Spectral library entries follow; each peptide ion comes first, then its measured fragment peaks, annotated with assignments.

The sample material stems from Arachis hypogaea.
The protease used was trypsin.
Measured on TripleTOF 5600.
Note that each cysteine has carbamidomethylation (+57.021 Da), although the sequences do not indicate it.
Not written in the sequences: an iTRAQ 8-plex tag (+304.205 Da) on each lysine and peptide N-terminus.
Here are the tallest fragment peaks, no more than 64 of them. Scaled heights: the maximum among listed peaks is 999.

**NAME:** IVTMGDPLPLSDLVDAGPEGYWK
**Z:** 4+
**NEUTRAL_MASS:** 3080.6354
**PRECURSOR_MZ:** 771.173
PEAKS
136.074 / 269 (Y immonium)
141.097 / 148
145.104 / 130
147.107 / 122
159.088 / 164
159.098 / 96
169.131 / 97
183.146 / 433
183.156 / 123
197.127 / 142
201.181 / 384
203.183 / 168
211.145 / 230 (internal-PL)
219.191 / 366
221.196 / 115
223.197 / 98
227.101 / 206 (internal-PE)
255.085 / 126
284.119 / 105
284.131 / 147
298.175 / 105 (internal-PLS)
304.098 / 127 (internal-MGD)
305.207 / 251
316.150 / 130 (internal-LSD)
390.301 / 161 (a1)
413.191 / 161
413.210 / 421
418.293 / 999 (b1)
440.282 / 106
451.316 / 814 (y1)
498.292 / 139
509.777 / 138
517.367 / 644 (b2)
526.287 / 202 (internal-PLSDL)
546.344 / 159
600.403 / 235 (b3-H2O)
618.412 / 239 (b3)
618.431 / 147
625.360 / 123 (internal-PLSDLV)
637.391 / 390 (y2)
637.413 / 353
645.427 / 160
740.394 / 197
749.460 / 144 (b4)
774.466 / 95
800.460 / 151 (y3)
806.479 / 167 (b5)
857.492 / 292 (y4)
857.524 / 265
903.511 / 117
921.481 / 402
921.516 / 927 (b6)
921.555 / 147
922.462 / 102
922.538 / 134
974.599 / 157
1083.564 / 163 (y6)
1083.636 / 125
1131.653 / 499 (b8)
1132.615 / 97
1140.588 / 117 (y7)
1140.640 / 105
1326.688 / 95 (y9)
1685.050 / 104
END
Conf.: firm

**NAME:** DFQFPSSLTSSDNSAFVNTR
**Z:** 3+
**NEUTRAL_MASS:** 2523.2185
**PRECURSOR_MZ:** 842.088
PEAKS
141.094 / 93
175.115 / 159
185.092 / 135
201.179 / 186
219.191 / 174
236.102 / 151
276.167 / 93 (y2)
305.205 / 101
367.202 / 98
374.238 / 87
390.208 / 267 (y3)
419.259 / 124
420.239 / 593 (b1)
451.310 / 223
451.328 / 192
489.278 / 144 (y4)
490.284 / 209
531.330 / 130
539.299 / 116
548.360 / 250
548.382 / 304
567.289 / 151
567.306 / 197 (b2)
567.326 / 112
584.335 / 108
603.368 / 120
603.390 / 93
636.342 / 190 (y5)
636.367 / 139
667.358 / 87
674.393 / 183
674.411 / 89
674.417 / 378
674.443 / 126
695.366 / 999 (b3)
696.360 / 105
696.381 / 135
707.384 / 233 (y6)
787.482 / 149
787.513 / 224
794.403 / 108 (y7)
798.442 / 101
814.410 / 89
814.431 / 143
814.453 / 163
816.440 / 89
858.530 / 396
858.561 / 245
859.553 / 99
908.448 / 124 (y8)
908.481 / 244
909.469 / 121
971.611 / 186
986.547 / 92
1023.495 / 167 (y9)
1057.581 / 99
1070.685 / 119
1095.524 / 127 (b7-H2O)
1110.516 / 127 (y10)
1110.545 / 143
1113.593 / 132
1197.531 / 151 (y11)
1197.583 / 190
1298.620 / 214
END
Conf.: firm

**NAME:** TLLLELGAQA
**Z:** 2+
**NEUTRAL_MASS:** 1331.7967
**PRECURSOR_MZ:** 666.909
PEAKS
110.068 / 139
129.062 / 210
130.063 / 128
136.071 / 264
143.099 / 198
159.104 / 140
163.098 / 128
171.109 / 128
175.119 / 175
200.103 / 654 (y2-H2O)
201.083 / 327 (y2-NH3)
201.181 / 397
218.113 / 223 (y2)
219.189 / 280
243.132 / 151
255.091 / 316
259.091 / 376
305.208 / 236
323.227 / 129
329.161 / 144
388.242 / 216
406.258 / 256 (b1)
419.263 / 203
440.283 / 168
451.317 / 292
451.334 / 303
452.250 / 154
491.276 / 250
519.327 / 305
519.346 / 611 (b2)
548.347 / 208
548.373 / 215
585.285 / 161
605.399 / 200
626.343 / 130
628.349 / 169
632.426 / 890 (b3)
632.451 / 526
636.374 / 178
654.343 / 232
656.338 / 183
695.374 / 140
717.512 / 143 (a4)
745.477 / 151
745.507 / 245
745.511 / 174 (b4)
746.388 / 148
746.523 / 245
753.944 / 134
830.415 / 349
859.451 / 192
874.525 / 177
874.536 / 271
874.550 / 999 (b5)
874.572 / 856
874.600 / 210
987.640 / 375 (b6)
1044.644 / 435 (b7)
1044.699 / 362
1059.605 / 163
1115.679 / 140 (b8)
1115.718 / 198
1115.760 / 163
1499.830 / 162
END
Conf.: firm

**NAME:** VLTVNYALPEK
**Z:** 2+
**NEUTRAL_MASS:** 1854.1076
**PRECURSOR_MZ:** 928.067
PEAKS
141.092 / 56
143.099 / 62
145.094 / 39
160.086 / 45
162.091 / 34
163.109 / 34
173.112 / 39
201.182 / 97
203.178 / 39
205.189 / 52
219.191 / 80
221.191 / 51
259.092 / 34
304.220 / 54
305.210 / 74
323.221 / 45
376.287 / 58 (a1)
404.278 / 250 (b1)
404.301 / 64
413.209 / 37
420.240 / 35
451.313 / 143 (y1)
451.331 / 40
468.272 / 51
514.256 / 34
517.374 / 40 (b2)
522.347 / 39
552.351 / 34
558.843 / 45
580.372 / 34 (y2)
600.402 / 56 (b3-H2O)
618.414 / 67 (b3)
661.401 / 39
677.389 / 51
677.416 / 268 (y3)
677.447 / 85
679.410 / 39
718.486 / 42
725.392 / 37
766.502 / 53
790.490 / 81 (y4)
831.536 / 92 (b5)
861.524 / 54 (y5)
922.609 / 45
937.515 / 48
949.578 / 97
994.584 / 57 (b6)
1047.621 / 41 (b7-H2O)
1065.606 / 40 (b7)
1065.656 / 150
1116.635 / 36
1138.668 / 79
1150.579 / 43
1178.728 / 189 (b8)
1180.711 / 37
1213.731 / 96
1237.747 / 56
1404.822 / 34 (b10)
1451.897 / 62
1452.871 / 45
1688.915 / 70
1855.081 / 553
1855.138 / 999
2019.148 / 63
END
Conf.: firm